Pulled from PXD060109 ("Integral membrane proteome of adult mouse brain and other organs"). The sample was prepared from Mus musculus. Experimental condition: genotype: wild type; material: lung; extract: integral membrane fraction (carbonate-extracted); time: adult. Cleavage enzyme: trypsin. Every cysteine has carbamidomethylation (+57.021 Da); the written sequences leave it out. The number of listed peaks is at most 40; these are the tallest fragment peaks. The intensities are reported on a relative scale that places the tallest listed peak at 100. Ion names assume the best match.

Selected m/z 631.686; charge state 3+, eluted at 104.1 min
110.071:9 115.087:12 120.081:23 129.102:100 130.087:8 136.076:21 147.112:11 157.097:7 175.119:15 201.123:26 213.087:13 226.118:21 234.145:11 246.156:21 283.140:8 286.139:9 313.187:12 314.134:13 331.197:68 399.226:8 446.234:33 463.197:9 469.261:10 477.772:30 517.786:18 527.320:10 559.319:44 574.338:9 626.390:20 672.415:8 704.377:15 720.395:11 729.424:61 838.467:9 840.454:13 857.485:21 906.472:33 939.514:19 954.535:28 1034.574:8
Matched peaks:
ion	m/z
internal GV-CO	129.10
internal GV	157.10
y1	175.12
internal PD	213.09
internal PQ	226.12
y2	246.16
internal PQG	283.14
internal GVE	286.14
internal PDT	314.13
internal GVEL	399.23
y4	446.23
y9-NH3²⁺	469.26
y9²⁺	477.77
y5	559.32
b6	626.39
y7	729.42
b8	838.47
y8-NH3	840.45
y8	857.49
b9	939.51
y9	954.54
First choice: VKGVELPDTPQGLIAEAR
ID confidence: almost certain, 98%
Could also be: nothing close
Calculated monoisotopic mass: 1892.0367 Da
Intensity explained: 61%
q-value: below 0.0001
Protein match: Endoglin (Eng, Q63961)
Protein positions: 287-304
Organism: Mus musculus
Neutral mass: 1892.036 Da
Order taken from the database: V1-L6, P7-D8, G12-L13, A15-E16